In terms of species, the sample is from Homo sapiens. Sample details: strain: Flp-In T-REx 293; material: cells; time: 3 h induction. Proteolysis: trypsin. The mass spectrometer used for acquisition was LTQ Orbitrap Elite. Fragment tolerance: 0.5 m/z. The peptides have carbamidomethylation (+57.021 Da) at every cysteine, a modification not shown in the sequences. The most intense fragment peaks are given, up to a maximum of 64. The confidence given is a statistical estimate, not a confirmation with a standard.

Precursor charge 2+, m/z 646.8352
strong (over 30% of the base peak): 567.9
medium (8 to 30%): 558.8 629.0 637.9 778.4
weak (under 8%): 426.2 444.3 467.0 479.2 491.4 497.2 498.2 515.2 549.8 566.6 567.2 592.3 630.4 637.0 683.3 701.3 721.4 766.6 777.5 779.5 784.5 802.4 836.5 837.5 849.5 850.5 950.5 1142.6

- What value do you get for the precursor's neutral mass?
  Using (m/z − 1.00728) × 2, the mass is 1291.656 Da.

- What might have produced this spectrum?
  ASPSTAGETPSGVK[Label:2H(4)] (prob. 99%)

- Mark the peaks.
  426.2: b5-H2O, 444.3: b5, 491.4: y5, 497.2: b6-H2O, 515.2: b6, 558.8: y12-H2O++, 567.9: y12++, 592.3: y6, 637.9: p-H2O++, 683.3: b8-H2O, 701.3: b8, 721.4: y7, 778.4: y8, 779.5: y8 M+1, 802.4: b9, 849.5: y9, 850.5: y9 M+1, 950.5: y10

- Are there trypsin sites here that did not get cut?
  Count: 0.

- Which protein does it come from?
  Translation initiation factor eIF2B subunit delta (EIF2B4, Q9UI10), residues 129 to 142.

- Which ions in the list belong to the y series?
  y5, y6, y7, y8, y9, y10 and y12.